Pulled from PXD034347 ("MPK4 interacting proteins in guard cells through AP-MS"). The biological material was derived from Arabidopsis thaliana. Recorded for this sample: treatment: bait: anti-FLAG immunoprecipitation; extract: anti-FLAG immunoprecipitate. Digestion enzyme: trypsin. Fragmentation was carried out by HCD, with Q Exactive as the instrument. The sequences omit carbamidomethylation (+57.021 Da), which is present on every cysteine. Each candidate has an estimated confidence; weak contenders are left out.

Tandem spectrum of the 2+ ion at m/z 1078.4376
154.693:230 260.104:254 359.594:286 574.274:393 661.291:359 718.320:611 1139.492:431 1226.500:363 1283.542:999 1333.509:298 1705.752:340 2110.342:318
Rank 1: GGYGSGGSSYGSGGGSYGSGGGGGGGR
Assignment confidence: 60%
Neutral mass: 2154.861 Da
Peaks accounted for:
* 1283.542 = y17
* 718.320 = y10
* 1139.492 = y15
* 574.274 = y8
* 1226.500 = y16
* 661.291 = y9
* 260.104 = b3-H2O